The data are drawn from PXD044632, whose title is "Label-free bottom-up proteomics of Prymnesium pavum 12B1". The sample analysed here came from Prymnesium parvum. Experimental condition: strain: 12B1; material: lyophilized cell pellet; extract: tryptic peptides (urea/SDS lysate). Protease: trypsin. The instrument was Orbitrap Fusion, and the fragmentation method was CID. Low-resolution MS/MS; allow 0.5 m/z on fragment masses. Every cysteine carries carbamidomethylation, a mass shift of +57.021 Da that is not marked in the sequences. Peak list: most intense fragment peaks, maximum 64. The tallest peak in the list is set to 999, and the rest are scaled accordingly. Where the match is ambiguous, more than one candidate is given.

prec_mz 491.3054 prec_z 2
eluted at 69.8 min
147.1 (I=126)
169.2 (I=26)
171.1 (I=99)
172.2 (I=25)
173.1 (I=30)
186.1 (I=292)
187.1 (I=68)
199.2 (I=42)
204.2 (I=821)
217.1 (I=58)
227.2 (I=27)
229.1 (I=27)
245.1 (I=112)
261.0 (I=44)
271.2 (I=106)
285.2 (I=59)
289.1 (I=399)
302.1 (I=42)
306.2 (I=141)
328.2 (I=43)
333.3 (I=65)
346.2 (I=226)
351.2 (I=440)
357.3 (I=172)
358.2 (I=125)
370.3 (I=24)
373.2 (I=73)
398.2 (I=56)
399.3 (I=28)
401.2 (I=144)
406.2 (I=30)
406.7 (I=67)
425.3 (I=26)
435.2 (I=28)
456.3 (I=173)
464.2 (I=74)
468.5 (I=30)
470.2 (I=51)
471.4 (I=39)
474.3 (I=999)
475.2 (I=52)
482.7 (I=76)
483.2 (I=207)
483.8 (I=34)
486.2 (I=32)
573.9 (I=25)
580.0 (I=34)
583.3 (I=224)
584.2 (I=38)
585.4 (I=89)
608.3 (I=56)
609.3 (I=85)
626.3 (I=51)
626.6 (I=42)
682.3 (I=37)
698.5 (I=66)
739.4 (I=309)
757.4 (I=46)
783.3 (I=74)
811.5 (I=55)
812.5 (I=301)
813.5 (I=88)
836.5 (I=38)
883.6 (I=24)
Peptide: VANLNIPLK 0.90
Mods: none | Molecular formula: C45H80N12O12 | Theoretical neutral mass: 980.6019 Da | Error: -5.7 ppm | Explained intensity: 12% | Bond coverage: 6 of 8 | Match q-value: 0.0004 | Protein: Calmodulin (AB1Y20_018099, A0AB34JND5) | Residues: 70-78 | Observed mass: 980.596 Da | Order not shown by the fragments: V1-A2, P7-L8
Peak identities: y1 147.1, b2 171.1, b3 285.2, y3 357.3, b4 398.2, y4 470.2, parent-NH3++ 483.2, b6-NH3 608.3, y7 811.5